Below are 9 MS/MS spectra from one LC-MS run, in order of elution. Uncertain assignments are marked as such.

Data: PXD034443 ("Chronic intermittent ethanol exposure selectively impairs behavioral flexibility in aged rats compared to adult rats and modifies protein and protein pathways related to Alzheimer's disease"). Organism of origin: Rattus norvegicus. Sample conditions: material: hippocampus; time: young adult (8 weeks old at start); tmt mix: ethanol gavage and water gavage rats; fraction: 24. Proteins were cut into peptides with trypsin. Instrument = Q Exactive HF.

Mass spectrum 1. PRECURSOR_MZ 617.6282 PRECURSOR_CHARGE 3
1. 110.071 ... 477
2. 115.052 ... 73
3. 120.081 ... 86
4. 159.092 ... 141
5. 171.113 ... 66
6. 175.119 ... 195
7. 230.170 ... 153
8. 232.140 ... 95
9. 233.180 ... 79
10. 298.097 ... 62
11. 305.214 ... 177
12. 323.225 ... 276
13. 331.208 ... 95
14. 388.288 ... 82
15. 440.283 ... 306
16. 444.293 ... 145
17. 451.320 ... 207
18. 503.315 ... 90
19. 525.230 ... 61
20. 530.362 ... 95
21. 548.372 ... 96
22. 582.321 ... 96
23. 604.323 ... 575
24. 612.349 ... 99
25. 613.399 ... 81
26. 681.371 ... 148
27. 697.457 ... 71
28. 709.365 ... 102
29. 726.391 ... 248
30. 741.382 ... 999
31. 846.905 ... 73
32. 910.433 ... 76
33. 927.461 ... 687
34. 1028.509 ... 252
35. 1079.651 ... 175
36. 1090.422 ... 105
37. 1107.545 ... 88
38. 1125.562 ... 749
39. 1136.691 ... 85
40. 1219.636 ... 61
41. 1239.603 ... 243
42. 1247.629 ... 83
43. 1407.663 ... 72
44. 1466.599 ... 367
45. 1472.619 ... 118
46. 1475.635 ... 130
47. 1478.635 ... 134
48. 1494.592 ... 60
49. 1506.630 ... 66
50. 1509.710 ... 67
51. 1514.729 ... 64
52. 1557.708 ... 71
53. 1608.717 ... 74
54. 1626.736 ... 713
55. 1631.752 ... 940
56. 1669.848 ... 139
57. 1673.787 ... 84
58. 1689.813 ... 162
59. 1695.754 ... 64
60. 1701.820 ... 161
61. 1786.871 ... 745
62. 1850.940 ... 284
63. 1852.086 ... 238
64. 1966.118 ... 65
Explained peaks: none
First choice: no reliable match

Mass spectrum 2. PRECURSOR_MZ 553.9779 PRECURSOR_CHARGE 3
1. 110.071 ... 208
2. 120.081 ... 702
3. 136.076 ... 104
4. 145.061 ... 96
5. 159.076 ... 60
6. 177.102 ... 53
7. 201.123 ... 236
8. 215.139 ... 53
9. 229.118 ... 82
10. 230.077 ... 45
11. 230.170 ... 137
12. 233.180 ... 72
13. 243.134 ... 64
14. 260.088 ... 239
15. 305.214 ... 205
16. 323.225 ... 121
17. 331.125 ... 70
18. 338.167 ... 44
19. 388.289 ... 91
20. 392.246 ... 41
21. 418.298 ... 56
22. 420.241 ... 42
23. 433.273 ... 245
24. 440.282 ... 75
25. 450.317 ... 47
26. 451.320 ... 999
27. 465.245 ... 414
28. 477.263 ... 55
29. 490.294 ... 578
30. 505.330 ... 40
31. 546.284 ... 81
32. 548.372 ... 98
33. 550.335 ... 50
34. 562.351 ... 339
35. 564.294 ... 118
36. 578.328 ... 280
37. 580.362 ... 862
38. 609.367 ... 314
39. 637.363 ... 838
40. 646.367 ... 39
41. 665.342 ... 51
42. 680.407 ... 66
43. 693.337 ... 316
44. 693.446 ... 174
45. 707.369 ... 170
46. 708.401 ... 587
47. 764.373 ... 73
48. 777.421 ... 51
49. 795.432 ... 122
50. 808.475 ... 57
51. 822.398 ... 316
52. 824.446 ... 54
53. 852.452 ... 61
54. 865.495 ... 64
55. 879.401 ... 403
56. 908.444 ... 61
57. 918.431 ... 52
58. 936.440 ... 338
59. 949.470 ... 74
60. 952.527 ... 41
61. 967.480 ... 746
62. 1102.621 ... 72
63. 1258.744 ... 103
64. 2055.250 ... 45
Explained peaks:
451.320 y1
580.362 y2
637.363 b3
967.480 b7
120.081 immonium F
708.401 b4
490.294 b2
562.351 y2-H2O
609.367 a3
433.273 b1
260.088 int. SGD
201.123 int. DL-CO
305.214 whole tag
693.446 y3
795.432 b5
145.061 int. SG
229.118 int. DL
949.470 b7-H2O
331.125 int. ASGD
680.407 a4
243.134 int. LE
865.495 y5
852.452 b6
159.076 int. AS
808.475 y4
215.139 int. LE-CO
777.421 b5-H2O
952.527 y6
First choice: (+304.21)-QGFASGDLEK(+304.21)
Probability: 99%
Residues whose order the peaks leave open: none

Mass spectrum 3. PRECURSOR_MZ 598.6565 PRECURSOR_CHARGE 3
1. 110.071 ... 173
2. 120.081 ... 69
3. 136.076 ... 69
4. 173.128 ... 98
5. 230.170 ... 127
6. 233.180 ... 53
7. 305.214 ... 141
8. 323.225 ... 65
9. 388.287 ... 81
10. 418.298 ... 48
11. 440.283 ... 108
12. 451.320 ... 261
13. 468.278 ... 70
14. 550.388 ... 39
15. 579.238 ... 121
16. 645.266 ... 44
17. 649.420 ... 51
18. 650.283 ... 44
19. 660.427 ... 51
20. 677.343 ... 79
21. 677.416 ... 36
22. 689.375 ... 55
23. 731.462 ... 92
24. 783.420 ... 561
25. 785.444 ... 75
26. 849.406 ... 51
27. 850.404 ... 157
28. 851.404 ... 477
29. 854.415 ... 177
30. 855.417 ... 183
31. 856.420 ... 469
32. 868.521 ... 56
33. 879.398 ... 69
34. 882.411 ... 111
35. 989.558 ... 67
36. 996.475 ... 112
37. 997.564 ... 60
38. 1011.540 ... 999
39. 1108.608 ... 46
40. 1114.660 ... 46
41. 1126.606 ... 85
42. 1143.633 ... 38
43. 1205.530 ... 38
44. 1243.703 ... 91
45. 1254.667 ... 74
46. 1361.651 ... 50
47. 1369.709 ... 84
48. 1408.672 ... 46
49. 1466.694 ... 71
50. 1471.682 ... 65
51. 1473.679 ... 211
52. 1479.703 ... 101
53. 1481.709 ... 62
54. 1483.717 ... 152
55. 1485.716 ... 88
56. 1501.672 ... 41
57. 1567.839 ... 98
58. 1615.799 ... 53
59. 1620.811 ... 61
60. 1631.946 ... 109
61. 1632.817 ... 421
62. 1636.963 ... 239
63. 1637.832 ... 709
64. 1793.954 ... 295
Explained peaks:
1011.540 y6
783.420 b4
1793.954 p
451.320 y1
305.214 whole tag
440.283 a1
468.278 b1
136.076 immonium Y
649.420 y3
First choice: (+304.21)-YSLDPENPTK(+304.21) and a sodium ion in place of a proton (+21.982 Da), position not fixed by the fragments
Probability: 30%

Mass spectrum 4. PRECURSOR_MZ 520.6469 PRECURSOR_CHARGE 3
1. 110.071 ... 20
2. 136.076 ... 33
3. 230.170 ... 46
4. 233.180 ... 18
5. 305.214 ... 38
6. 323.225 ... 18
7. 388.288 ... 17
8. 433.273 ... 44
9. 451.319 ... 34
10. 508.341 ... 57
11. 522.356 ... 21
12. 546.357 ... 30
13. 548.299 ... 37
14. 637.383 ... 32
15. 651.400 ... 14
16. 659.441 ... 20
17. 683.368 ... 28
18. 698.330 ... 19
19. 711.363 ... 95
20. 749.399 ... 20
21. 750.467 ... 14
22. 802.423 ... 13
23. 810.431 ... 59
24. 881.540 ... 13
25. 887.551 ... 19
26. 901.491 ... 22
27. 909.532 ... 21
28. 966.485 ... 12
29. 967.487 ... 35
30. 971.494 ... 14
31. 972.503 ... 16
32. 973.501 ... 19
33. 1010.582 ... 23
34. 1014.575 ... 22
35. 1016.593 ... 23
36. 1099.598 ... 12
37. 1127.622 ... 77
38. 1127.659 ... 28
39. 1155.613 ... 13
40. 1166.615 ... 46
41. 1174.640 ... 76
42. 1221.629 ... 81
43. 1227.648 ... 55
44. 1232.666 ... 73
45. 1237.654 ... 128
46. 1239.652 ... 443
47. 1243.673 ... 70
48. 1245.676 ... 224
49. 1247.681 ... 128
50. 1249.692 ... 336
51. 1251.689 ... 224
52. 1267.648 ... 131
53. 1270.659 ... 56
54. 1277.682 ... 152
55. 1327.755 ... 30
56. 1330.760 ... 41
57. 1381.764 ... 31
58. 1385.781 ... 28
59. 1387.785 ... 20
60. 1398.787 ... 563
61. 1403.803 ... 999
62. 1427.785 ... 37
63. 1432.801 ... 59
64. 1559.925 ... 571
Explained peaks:
1559.925 p
433.273 b1
305.214 whole tag
451.319 y1
546.357 b2
1127.659 y7
1014.575 y6
901.491 y5
522.356 y2
659.441 b3
887.551 b5
802.423 y4
First choice: (+304.21)-QIIVEEAK(+304.21) and a sodium ion in place of a proton (+21.982 Da), position not fixed by the fragments
Probability: 40%

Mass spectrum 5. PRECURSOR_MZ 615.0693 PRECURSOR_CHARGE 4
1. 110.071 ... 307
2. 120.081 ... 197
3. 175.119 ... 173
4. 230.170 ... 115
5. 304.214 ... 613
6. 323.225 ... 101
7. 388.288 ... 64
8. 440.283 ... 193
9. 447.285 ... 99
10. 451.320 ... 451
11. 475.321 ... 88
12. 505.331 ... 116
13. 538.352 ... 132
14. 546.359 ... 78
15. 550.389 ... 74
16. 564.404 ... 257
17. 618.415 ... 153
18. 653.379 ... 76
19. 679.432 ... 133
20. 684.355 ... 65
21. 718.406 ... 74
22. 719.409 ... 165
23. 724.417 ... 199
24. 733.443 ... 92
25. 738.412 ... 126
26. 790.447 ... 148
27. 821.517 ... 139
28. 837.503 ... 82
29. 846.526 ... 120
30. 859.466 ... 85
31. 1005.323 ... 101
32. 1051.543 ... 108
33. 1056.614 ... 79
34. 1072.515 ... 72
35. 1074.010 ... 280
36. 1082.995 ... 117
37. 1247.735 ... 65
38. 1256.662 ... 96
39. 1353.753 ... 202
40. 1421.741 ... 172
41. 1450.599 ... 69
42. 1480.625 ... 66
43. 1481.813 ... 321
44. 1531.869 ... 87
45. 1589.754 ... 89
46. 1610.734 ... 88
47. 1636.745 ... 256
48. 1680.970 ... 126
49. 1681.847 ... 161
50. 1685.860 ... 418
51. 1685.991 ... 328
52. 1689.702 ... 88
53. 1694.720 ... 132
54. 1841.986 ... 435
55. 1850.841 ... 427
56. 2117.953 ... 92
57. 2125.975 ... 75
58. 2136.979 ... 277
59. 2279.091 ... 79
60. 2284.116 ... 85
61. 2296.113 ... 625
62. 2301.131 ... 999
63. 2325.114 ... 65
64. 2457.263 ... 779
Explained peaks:
2457.263 p
304.214 y2(2+)
1850.841 b14
1636.745 b12
175.119 y1
618.415 b3
821.517 y4
505.331 b2
1589.754 y11
First choice: (+304.21)-VTLLDGSEYGC(+57.02)DVDK(+304.21)R with a sodium ion in place of a proton (+21.982 Da); the site is not settled
Probability: 40%

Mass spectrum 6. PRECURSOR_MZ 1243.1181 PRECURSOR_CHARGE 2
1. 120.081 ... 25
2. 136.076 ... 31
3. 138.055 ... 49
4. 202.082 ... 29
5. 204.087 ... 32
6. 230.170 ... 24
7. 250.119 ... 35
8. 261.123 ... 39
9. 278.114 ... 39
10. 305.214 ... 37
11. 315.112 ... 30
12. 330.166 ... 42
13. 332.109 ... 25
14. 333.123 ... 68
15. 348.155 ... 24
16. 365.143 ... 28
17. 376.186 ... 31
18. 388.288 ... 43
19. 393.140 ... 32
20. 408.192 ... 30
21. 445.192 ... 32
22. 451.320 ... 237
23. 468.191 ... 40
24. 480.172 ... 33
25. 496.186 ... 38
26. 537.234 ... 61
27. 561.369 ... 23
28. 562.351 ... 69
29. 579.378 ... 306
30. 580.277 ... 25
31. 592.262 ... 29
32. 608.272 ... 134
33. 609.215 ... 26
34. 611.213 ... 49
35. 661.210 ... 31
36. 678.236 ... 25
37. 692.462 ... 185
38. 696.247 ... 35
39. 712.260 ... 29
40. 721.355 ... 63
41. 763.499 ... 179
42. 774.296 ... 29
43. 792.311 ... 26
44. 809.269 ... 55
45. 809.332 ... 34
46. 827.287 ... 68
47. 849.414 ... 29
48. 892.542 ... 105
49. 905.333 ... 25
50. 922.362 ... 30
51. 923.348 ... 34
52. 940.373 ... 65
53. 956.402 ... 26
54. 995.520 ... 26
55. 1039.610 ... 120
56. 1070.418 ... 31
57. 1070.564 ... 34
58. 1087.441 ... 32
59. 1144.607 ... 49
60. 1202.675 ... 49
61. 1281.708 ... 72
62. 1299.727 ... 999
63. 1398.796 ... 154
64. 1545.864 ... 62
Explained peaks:
1299.727 y8
579.378 y2
451.320 y1
692.462 y3
763.499 y4
1398.796 y9
608.272 int. PYFEA
1039.610 y6
892.542 y5
1281.708 y8-H2O
562.351 y2-NH3
827.287 b7
333.123 b3
940.373 b8
721.355 int. PYFEAI
1545.864 y10
537.234 int. PYFE
611.213 b5
1202.675 y7
330.166 int. TDL
468.191 a4
261.123 int. PY
278.114 int. NY
496.186 b4
305.214 whole tag
250.119 int. NY-CO
923.348 b8-NH3
480.172 int. SNYD
445.192 int. DTDL
1087.441 b9
393.140 int. NYD
1070.418 b9-NH3
136.076 immonium Y
376.186 int. DLF
315.112 b3-H2O
408.192 int. PYF
922.362 b8-H2O
712.260 b6
202.082 int. SN
365.143 int. SNY
995.520 y14(2+)
332.109 int. DTD
120.081 immonium F
348.155 int. FEA
561.369 y2-H2O
First choice: MSNYDTDLFVPYFEAIQK(+304.21)
Probability: 99%
Residues whose order the peaks leave open: M1-N3

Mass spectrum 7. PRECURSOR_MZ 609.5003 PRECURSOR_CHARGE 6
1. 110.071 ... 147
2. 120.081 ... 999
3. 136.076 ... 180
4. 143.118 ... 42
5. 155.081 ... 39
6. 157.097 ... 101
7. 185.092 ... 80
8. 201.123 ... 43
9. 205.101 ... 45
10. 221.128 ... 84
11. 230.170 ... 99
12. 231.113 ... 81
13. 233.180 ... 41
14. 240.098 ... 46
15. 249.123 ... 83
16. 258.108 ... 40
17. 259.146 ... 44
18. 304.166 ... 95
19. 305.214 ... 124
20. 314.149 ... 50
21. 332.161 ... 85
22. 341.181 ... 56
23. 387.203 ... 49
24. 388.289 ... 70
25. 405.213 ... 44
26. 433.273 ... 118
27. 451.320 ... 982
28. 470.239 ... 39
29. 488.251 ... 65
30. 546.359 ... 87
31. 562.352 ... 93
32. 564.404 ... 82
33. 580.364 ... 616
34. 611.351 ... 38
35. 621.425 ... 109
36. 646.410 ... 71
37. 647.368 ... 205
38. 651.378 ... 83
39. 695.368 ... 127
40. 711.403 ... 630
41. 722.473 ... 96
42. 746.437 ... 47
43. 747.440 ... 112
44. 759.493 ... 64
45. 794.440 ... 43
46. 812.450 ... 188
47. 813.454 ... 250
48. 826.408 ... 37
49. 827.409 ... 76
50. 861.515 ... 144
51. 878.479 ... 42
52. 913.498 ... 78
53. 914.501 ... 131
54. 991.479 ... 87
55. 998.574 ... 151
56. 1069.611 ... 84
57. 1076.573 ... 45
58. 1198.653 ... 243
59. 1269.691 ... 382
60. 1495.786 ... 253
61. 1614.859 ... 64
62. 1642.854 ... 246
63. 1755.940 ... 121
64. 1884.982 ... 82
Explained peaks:
120.081 immonium F
451.320 y1
580.364 y8-NH3(2+)
1269.691 b9
1495.786 b11
1642.854 b12
1198.653 b8
998.574 b6
110.071 immonium H
861.515 b5
305.214 whole tag
1755.940 b13
433.273 b1
621.425 y3
722.473 y4
1069.611 b7
651.378 b3
564.404 y2
1884.982 b14
913.498 p(4+)
1614.859 a12
240.098 int. EQ-H2O
201.123 int. VT
878.479 b13(2+)
258.108 int. EQ
First choice: (+304.21)-QFAPIHAEAPEFIEM(+15.99)SVEQEILVTGIK(+304.21) selected as M+1
Probability: 99%
Residues whose order the peaks leave open: F2-A3, P4-I5, P10-E11, M15-V23

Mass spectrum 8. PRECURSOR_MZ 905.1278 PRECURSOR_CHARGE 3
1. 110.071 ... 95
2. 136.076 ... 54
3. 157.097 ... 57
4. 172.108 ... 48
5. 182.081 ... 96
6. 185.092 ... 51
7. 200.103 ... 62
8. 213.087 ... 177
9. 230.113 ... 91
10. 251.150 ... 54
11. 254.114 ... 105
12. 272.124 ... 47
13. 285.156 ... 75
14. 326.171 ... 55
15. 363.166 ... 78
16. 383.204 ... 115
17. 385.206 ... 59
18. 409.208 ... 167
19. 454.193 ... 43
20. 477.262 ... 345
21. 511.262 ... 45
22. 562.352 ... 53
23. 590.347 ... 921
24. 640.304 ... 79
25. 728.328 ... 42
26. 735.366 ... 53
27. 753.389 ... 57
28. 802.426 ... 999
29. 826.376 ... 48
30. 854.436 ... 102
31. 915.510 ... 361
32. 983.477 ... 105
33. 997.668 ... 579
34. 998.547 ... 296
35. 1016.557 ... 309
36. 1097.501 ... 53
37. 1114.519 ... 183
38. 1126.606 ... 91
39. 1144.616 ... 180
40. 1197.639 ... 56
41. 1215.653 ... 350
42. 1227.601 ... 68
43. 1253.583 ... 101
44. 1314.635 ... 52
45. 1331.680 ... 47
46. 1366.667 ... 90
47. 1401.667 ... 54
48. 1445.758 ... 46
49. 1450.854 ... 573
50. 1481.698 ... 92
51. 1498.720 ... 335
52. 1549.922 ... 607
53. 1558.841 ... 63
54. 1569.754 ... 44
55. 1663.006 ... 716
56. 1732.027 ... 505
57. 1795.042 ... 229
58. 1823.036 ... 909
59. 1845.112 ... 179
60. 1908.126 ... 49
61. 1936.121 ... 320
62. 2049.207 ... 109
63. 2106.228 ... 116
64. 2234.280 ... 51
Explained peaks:
802.426 b5
590.347 b3
915.510 b6
1215.653 b9
477.262 b2
1498.720 y13
1016.557 b7
998.547 b7-H2O
1114.519 y9
1144.616 b8
213.087 int. PD
383.204 y3
254.114 int. PSS-H2O
983.477 y8
854.436 y7
110.071 immonium H
1481.698 y13-NH3
1126.606 b8-H2O
230.113 int. TQ
640.304 y5
1227.601 y10
200.103 int. QA
385.206 int. PSSL
157.097 int. PS-CO
753.389 y6
1197.639 b9-H2O
326.171 int. DIP
1401.667 y12
251.150 int. HL
562.352 a3
1097.501 y9-NH3
1314.635 y11
185.092 int. PS
172.108 int. QA-CO
272.124 int. PSS
511.262 y4
1569.754 y14
First choice: (+304.21)-GDIPDLTQAPSSLMETLEQHLN
Probability: 99%
Residues whose order the peaks leave open: G1-D2, P4-D5, H20-N22

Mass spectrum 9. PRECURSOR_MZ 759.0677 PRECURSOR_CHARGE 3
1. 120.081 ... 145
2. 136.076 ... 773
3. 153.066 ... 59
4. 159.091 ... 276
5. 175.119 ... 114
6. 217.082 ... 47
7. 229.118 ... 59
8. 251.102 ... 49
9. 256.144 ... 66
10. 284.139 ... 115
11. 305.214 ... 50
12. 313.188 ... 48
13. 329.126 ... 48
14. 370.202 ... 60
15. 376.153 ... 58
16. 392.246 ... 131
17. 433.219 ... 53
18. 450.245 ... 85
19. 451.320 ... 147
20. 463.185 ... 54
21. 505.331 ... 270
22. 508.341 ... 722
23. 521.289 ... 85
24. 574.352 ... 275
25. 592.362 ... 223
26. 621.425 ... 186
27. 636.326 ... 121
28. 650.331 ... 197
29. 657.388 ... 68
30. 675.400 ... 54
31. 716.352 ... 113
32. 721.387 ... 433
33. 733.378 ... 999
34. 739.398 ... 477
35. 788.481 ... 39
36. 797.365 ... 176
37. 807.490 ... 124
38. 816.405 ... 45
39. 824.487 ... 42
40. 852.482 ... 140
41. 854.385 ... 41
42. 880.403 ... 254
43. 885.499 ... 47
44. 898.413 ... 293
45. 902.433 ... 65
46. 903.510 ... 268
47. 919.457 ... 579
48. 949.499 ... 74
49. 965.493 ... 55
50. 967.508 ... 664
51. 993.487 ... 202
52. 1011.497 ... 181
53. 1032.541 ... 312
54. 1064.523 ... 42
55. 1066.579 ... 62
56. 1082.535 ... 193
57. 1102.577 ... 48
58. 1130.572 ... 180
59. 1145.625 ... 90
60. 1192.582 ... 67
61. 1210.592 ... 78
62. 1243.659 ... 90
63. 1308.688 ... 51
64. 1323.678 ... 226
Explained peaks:
733.378 y5
136.076 immonium Y
967.508 b6
919.457 y6
739.398 b4
721.387 b4-H2O
1032.541 y7
159.091 immonium W
574.352 b3-H2O
505.331 b2
903.510 b6-CH4SO
592.362 b3
1130.572 b7
120.081 immonium F
852.482 b5
392.246 b1
636.326 y4
284.139 int. WP
175.119 y1
716.352 y5-NH3
1243.659 b8
1145.625 y8
450.245 y3
949.499 b6-H2O
256.144 int. WP-CO
902.433 y6-NH3
1066.579 b7-CH4SO
229.118 int. ID
376.153 int. M(+15.99)ID
463.185 int. SM(+15.99)ID
675.400 b4-CH4SO
433.219 y3-NH3
1308.688 y9
305.214 whole tag
1102.577 a7
824.487 a5
788.481 b5-CH4SO
First choice: (+304.21)-SLSM(+15.99)IDYLIWPWFQR
Probability: 99%
Residues whose order the peaks leave open: F13-Q14